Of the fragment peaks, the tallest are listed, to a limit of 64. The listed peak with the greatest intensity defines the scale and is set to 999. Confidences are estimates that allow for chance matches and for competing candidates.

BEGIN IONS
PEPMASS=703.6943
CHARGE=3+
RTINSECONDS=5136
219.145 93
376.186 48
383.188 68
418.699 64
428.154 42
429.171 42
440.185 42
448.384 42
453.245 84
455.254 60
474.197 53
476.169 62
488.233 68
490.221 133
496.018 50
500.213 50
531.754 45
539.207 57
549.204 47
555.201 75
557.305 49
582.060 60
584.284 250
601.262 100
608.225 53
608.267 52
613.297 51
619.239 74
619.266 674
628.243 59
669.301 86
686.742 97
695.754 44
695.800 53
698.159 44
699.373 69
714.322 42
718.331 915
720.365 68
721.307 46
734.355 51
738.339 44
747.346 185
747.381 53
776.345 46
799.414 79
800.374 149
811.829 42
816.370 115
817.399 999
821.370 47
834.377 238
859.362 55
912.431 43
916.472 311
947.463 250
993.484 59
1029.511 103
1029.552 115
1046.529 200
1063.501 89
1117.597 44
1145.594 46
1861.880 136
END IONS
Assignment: FVPLNQMYSLVVVEDNNK
Confidence in the match: 0.90
Modifications: none; Elemental formula: C95H149N23O29S; Calculated monoisotopic mass: 2108.0612 Da; Precursor error: -0.1 ppm; Bond coverage: 8 of 17; Residues whose order the peaks leave open: F1-Q6, M7-Y8, D15-K18
Fragment ions: 490.221 y4 | 619.266 y5 | 718.331 y6 | 817.399 y7 | 916.472 y8 | 1029.552 y9 | 699.373 b6 | 993.484 b8 | 601.262 y5-H2O | 800.374 y7-NH3 | 1063.501 b9-NH3 | 219.145 a2 | 453.245 int. PLNQ | 584.284 int. PLNQM | 747.346 int. PLNQMY

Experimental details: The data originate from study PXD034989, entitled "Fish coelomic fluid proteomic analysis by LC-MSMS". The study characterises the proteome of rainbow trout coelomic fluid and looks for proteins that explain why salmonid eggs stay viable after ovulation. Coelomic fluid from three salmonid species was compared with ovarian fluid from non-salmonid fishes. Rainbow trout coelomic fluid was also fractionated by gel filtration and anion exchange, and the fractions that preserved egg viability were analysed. Proteins were cut into peptides with trypsin. Note that the instrument was timsTOF Pro.